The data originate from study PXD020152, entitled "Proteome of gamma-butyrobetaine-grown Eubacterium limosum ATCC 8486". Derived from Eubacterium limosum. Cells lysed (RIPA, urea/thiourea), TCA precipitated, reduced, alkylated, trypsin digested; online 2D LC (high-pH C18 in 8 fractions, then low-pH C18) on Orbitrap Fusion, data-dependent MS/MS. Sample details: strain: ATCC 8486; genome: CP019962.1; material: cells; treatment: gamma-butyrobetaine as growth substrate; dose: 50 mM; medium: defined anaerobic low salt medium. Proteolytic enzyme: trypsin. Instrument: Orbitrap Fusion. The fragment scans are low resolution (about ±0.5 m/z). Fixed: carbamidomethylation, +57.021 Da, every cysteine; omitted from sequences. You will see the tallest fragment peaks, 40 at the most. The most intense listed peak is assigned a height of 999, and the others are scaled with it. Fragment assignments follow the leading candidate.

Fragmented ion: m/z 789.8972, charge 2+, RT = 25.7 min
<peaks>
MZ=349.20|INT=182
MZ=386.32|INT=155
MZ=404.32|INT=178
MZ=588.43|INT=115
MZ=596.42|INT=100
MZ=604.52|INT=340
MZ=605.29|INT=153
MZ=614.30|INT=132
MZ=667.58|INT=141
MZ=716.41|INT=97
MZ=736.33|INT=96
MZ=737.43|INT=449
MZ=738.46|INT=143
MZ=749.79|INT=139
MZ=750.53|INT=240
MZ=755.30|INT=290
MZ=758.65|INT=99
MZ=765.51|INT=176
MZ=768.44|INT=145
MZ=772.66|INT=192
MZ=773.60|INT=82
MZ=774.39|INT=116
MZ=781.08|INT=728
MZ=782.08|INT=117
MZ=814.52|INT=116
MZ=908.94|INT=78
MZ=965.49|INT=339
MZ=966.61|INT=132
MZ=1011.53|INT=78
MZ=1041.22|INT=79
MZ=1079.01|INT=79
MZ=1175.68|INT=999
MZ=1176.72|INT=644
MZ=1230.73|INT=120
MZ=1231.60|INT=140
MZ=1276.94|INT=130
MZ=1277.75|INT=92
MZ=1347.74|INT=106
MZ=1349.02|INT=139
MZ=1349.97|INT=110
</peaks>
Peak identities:
* 349.20 = y3+
* 765.51 = y7+
* 965.49 = y9+
* 1175.68 = y11+
* 588.43 = y11++
* 1276.94 = y12+
* 1347.74 = y13+
* 404.32 = b4+
* 614.30 = b6+
* 814.52 = b8+
* 1230.73 = b12+
* 386.32 = b4-H2O+
* 596.42 = b6-H2O+
* 781.08 = precursor-H2O++
* 966.61 = y9+ M+1
* 1176.72 = y11+ M+1
* 1277.75 = y12+ M+1
Plausible peptides:
1. ACATPIAEGM[+15.9949]VITTK: confident, 99%
Chemical formula: C66H115N17O23S2
Calculated monoisotopic mass: 1577.7793 Da
Precursor mass error: +0.3 ppm
Intensity explained: 56%
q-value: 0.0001
Order not shown by the fragments: A1-C2, P5-I6, A7-E8, G9-I12, T13-K15